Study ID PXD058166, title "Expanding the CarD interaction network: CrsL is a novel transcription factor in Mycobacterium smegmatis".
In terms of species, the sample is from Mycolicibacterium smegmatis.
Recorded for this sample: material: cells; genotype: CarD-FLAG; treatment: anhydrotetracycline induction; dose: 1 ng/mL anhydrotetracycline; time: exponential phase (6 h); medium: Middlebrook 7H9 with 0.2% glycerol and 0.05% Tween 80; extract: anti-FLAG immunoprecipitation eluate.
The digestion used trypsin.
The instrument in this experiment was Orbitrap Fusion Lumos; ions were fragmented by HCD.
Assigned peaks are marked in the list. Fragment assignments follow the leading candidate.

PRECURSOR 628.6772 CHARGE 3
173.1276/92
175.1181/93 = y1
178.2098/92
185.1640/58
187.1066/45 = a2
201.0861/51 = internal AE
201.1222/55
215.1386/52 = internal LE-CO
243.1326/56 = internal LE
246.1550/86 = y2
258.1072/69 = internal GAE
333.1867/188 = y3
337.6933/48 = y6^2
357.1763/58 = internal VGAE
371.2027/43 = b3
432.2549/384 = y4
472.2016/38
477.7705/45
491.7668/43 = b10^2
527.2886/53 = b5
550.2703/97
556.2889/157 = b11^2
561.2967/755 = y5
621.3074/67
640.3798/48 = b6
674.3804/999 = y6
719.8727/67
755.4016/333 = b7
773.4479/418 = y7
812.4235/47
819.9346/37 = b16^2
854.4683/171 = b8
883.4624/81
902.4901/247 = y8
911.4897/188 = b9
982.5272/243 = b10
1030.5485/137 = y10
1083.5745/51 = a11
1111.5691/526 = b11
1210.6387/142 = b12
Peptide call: VDRVGIDVGAEVLEVSAR, probability 99%
Modifications: none
Elemental formula: C80H138N24O28
Precursor mass error: -0.8 ppm
Share of listed intensity explained: 89%
Protein match: Fatty acid synthase (MSMEI_4637, I7GCU8)
Location: 1313-1330
Organism: Mycolicibacterium smegmatis